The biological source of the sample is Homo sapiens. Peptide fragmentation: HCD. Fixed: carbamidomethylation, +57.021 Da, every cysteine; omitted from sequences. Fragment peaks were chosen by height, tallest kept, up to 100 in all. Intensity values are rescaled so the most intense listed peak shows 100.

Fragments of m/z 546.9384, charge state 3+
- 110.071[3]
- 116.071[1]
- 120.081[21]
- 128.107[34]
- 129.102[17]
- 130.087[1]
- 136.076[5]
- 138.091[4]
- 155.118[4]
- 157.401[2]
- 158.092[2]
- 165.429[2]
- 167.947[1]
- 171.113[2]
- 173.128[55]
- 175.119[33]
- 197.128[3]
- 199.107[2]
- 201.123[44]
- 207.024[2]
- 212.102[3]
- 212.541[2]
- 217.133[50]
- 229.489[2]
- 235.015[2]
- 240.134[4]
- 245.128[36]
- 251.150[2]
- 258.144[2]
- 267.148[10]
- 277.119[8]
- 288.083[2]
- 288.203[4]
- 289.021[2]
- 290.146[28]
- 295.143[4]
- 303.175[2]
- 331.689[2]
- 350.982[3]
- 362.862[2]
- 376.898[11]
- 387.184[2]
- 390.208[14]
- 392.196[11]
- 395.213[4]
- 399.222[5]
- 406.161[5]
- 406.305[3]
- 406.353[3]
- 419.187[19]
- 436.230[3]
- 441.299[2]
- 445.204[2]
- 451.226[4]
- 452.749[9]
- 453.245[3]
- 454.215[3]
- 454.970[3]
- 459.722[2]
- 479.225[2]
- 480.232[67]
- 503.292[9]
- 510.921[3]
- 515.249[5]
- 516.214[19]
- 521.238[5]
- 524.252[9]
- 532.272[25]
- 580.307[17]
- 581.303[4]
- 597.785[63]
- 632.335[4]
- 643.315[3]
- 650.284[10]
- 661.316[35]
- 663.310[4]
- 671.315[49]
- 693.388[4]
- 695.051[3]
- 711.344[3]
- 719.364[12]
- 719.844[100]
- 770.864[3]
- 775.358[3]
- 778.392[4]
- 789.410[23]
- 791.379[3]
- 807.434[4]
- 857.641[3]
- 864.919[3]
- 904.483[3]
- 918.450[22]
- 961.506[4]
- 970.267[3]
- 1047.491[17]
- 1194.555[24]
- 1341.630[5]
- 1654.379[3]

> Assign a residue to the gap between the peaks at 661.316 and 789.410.
The distance between the peaks is 128.094, which fits the residue mass of lysine (K), 128.095.

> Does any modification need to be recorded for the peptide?
No, there is none to report.

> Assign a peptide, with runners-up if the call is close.
- VTPFFEEKEIEDR | 0.99

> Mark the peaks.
{"imm F": 120.081, "y(1)-NH3+": 158.092, "int TP-CO": 171.113, "a(2)+": 173.128, "y(1)+": 175.119, "int TP": 199.107, "b(2)+": 201.123, "int PF-CO": 217.133, "int EK-H2O": 240.134, "int PF": 245.128, "int EK": 258.144, "int FF-CO": 267.148, "int FE": 277.119, "y(2)+": 290.146, "int FF": 295.143, "int EEK": 387.184, "int PFF": 392.196, "int FEE": 406.161, "y(3)+": 419.187, "y(11)+++": 480.232, "y(4)-NH3+": 515.249, "int PFFE": 521.238, "y(8)++": 524.252, "y(4)+": 532.272, "y(9)++": 597.785, "int PFFEE": 650.284, "y(5)+": 661.316, "y(10)++": 671.315, "y(11)++": 719.844, "y(6)+": 789.410, "y(7)+": 918.450, "y(8)+": 1047.491, "y(9)+": 1194.555, "y(10)+": 1341.630}